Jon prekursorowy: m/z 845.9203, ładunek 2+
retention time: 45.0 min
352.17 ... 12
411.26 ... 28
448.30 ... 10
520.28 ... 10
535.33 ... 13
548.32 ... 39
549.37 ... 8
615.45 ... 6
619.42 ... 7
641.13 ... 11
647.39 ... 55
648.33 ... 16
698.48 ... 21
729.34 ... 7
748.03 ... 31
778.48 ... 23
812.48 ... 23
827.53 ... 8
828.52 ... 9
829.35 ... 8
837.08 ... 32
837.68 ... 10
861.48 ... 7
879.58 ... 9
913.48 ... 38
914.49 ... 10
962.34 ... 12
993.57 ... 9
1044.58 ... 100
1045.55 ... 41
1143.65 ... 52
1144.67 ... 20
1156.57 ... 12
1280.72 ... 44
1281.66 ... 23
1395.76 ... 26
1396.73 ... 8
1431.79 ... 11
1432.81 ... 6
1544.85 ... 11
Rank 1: PVVDHVMTNYSGMLK
Confidence: almost certain
Close rivals: none in contention
PTMs: none | Calculated mass: 1689.8218 Da | Precursor mass error: +2.5 ppm | Backbone bonds with an ion: 12 of 14 | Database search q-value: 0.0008 | Stretches of unproven order: P1-V2, G12-M13
Annotation: y4+ = 448.30, y5+ +S = 535.33, y6+ +Y = 698.48, y7+ +N = 812.48, y8+ +T = 913.48, y9+ +M = 1044.58, y10+ +V = 1143.65, y11+ +H = 1280.72, y11++ = 641.13, y12+ +D = 1395.76, y13++ +V = 748.03, b4+ = 411.26, b5+ +H = 548.32, b6+ +V = 647.39, b7+ +M = 778.48, b8+ +T = 879.58, b9+ +N = 993.57, b10+ +Y = 1156.57, b13+ +SGM = 1431.79, b14+ +L = 1544.85, b8-H2O+ = 861.48, a5+ = 520.28, a6+ = 619.42, parent-H2O++ = 837.08, b5+ 13C = 549.37, b6+ 13C = 648.33, y8+ 13C = 914.49, y9+ 13C = 1045.55, y10+ 13C = 1144.67, y11+ 13C = 1281.66, y12+ 13C = 1396.73, b13+ 13C = 1432.81

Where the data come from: Species of origin: Cutibacterium granulosum DSM 20700. Enzymatic digestion was performed using trypsin. Acquisition: CID on Orbitrap Fusion Lumos. Fragments were measured at unit resolution, so match them within 0.5 m/z.